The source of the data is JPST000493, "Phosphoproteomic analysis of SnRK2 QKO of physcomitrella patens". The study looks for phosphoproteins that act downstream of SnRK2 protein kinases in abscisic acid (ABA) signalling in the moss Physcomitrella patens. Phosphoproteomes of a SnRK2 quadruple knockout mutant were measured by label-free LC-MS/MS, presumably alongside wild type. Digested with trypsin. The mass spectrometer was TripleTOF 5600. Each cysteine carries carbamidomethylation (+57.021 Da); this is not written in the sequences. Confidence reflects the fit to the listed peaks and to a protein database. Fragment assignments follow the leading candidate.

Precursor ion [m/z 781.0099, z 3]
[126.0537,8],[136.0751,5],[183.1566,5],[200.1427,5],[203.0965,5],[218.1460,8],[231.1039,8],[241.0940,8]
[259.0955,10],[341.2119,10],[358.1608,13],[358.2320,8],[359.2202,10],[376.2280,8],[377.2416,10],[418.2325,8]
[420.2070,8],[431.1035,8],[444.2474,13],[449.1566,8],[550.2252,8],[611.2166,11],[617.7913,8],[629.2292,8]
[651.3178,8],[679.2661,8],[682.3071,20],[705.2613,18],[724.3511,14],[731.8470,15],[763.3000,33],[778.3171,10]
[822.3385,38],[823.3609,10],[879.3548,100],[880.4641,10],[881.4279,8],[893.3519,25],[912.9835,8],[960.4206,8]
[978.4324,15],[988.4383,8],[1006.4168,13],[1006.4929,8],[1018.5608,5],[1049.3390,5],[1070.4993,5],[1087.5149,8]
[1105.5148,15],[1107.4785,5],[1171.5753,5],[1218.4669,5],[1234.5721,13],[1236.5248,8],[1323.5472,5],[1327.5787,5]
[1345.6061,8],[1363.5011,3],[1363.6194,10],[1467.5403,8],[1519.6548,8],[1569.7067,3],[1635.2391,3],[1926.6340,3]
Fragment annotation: 218.15 is y2 +AK; 444.25 is y4 +PE; 822.34 is y7 +PNS(+79.97); 879.35 is y8 +G; 978.43 is y9 +V; 1107.48 is y10 +E; 1236.52 is y11 +E; 550.23 is b5; 679.27 is b6 +E; 778.32 is b7 +V; 893.35 is b8 +D; 1105.51 is b10 +LV; 1234.57 is b11 +E; 1363.62 is b12 +E; 1519.65 is b14 +VG; 724.35 is y7-H3PO4; 880.46 is y9-H3PO4; 960.42 is y9-H2O; 823.36 is y15-NH3^2+; 988.44 is b9-H2O; 1087.51 is b10-H2O; 1345.61 is b12-H2O; 259.10 is int. EE; 358.16 is int. VEE
Possible peptides:
  M(+15.99)ATETEVDLVEEVGPNS(+79.97)PEAK - 0.99
Molecular formula: C94H154N23O42PS | Cleavages seen: 11 of 20 | Order taken from the database: M1-T5, L9-V10, P15-S17, P18-E19, A20-K21